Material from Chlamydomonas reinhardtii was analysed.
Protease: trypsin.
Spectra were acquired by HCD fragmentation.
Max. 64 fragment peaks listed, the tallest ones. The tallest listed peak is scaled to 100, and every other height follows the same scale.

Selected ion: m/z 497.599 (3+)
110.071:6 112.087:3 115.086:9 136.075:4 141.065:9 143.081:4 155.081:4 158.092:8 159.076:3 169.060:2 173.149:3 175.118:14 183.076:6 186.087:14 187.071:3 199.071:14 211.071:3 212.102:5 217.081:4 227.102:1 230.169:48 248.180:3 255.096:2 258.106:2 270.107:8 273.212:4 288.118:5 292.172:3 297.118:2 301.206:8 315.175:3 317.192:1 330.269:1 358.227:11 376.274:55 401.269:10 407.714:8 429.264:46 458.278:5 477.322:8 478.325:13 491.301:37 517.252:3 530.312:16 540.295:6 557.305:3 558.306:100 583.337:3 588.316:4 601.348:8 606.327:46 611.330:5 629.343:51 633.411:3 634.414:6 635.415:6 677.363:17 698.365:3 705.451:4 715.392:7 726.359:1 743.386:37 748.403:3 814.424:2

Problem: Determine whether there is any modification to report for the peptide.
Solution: Yes, the following: a TMT 6/10/11-plex tag on the N-terminus and a TMT 6/10/11-plex tag on K11.

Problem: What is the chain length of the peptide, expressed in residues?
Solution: It contains 11 residues.

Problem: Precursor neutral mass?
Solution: 1489.775 Da. Working: subtract the proton mass 1.00728 from the m/z, then multiply by 3.

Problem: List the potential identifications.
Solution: (tmt)-AGAEANAADDK(tmt) (secure)

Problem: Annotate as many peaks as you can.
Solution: b4 = 558.306, y1 = 376.274, b5 = 629.343, cleaved tag = 230.169, y3 = 606.327, b3 = 429.264, y2 = 491.301, b6 = 743.386, y4 = 677.363, a4 = 530.312, int(AN) = 186.087, b2 = 358.227, a3 = 401.269, int(AA-28) = 115.086, int(AN-28) = 158.092, a5 = 601.348, b1 = 301.206, a6 = 715.392, b4-18 = 540.295, b5-18 = 611.330, int(AA) = 143.081, a1 = 273.212, y3-18 = 588.316, int(AD) = 187.071, y5 = 748.403, int(AD-28) = 159.076, b7 = 814.424, int(GAE) = 258.106, b6-17 = 726.359

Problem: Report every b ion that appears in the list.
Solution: b1, b2, b3, b4, b5, b6 and b7.

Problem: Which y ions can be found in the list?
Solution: y1, y2, y3, y4 and y5.

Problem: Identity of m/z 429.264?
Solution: m/z 429.264 represents b3, namely the first 3 residues (AGA), charge 1+.